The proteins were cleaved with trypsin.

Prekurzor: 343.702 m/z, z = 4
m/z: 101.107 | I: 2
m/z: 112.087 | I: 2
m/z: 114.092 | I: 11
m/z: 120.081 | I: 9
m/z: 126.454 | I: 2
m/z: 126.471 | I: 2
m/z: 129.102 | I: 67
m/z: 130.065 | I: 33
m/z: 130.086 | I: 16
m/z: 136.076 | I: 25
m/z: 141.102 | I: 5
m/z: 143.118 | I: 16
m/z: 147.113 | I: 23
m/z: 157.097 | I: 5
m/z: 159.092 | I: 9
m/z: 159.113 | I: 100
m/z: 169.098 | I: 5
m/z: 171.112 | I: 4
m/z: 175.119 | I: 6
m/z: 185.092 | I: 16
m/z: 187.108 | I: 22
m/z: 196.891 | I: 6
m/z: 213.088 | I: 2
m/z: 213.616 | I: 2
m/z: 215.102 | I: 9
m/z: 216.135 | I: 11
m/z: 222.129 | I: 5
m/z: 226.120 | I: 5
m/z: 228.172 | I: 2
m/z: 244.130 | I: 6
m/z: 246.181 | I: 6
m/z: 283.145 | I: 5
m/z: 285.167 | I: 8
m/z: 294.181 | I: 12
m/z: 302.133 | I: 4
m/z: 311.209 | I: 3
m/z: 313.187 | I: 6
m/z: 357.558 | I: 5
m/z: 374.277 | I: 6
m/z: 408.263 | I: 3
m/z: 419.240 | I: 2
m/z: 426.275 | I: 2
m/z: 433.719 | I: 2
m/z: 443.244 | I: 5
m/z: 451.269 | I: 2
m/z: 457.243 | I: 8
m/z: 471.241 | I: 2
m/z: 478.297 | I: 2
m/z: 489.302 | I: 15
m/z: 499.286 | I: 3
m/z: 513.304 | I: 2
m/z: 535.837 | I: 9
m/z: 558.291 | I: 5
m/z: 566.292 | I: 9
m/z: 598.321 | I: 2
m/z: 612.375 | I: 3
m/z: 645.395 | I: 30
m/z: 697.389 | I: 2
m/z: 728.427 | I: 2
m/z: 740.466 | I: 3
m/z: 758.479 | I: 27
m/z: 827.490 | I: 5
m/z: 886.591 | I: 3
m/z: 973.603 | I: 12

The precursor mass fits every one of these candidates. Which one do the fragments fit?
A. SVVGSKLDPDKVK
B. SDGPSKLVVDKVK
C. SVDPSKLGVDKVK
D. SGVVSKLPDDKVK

Option C, SVDPSKLGVDKVK.

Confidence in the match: 99%
Peak labels:
147.113  y1
246.181  y2
374.277  y3
489.302  y4
645.395  y6
758.479  y7
973.603  y9
535.837  y10²⁺
357.558  y10³⁺
187.108  b2
302.133  b3
129.102  y1-H2O
130.086  y1-NH3
228.172  y2-H2O
740.466  y7-H2O
478.297  y9-H2O²⁺
169.098  b2-H2O
159.113  a2
143.118  int(LG-CO)
157.097  int(GV)
171.112  int(LG)
185.092  int(PS)
213.088  int(DP)
215.102  int(VD)
216.135  int(SK)
244.130  int(DK)
313.187  int(PSK)
426.275  int(PSKL)
101.107  imm(K)